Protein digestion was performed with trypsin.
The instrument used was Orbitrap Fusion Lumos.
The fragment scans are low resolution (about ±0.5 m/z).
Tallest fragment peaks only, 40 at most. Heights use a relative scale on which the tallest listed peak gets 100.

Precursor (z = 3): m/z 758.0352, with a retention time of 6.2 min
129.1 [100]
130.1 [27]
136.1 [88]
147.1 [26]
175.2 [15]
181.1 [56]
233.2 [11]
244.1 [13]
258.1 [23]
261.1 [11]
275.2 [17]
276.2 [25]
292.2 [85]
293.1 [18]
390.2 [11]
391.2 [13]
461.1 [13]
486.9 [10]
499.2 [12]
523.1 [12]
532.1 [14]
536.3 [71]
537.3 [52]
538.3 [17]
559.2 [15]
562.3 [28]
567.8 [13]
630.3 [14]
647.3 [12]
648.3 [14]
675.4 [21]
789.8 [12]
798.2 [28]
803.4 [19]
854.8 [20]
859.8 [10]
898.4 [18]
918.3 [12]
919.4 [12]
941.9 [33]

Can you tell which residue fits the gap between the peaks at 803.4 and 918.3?
The spacing of 114.9 matches aspartate (D), whose residue mass is 115.0.

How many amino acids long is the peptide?
Number of residues: 20.

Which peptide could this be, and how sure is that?
YQVSSLC(cam)GTDNEDKITTGKR
Match confidence: 0.99

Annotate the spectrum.
136.1 (imm Y), 292.2 (b2), 181.1 (y3++), 941.9 (y17++), 562.3 (y5), 798.2 (y14++), 675.4 (y6), 854.8 (y15++), 803.4 (y7), 275.2 (b2-NH3), 175.2 (y1), 391.2 (b3), 461.1 (y4 or b4-NH3), 918.3 (y8)

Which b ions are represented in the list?
b2 and b3.